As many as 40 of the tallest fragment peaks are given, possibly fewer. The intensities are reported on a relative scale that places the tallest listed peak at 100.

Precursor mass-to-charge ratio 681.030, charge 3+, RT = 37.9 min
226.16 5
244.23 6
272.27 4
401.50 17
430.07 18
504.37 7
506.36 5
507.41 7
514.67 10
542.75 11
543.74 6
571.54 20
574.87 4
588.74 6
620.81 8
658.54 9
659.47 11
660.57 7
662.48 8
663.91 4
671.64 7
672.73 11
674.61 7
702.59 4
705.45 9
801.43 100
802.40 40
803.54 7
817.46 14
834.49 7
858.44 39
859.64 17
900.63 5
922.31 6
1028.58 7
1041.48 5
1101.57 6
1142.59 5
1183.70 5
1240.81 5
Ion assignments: y5 = 671.64, y10 = 1240.81, b8 = 801.43, b11 = 1142.59, b10-H2O^2 = 506.36, b16-NH3^2 = 858.44, b4 or b8^2 = 401.50
Top candidate: TVLSKQGSIDLPMPYTYK
Est. probability: 90%
Could also be: none
PTMs: none | Formula: C93H149N21O28S | Theoretical neutral mass: 2040.0602 Da | Intensity explained: 37% | Bond coverage: 3 of 17 | Protein's organism: Mus musculus | Order not shown by the fragments: T1-S8, I9-L11, P12-M13, P14-K18

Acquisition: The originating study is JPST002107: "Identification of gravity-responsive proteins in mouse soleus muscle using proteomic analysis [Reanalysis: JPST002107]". Source organism: Mus musculus. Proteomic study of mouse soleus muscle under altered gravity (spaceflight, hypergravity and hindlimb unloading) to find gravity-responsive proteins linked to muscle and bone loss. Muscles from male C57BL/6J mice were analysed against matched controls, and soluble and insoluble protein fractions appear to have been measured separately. enzyme=trypsin. Instrument = LTQ Orbitrap Elite. Fragment tolerance: 0.5 m/z.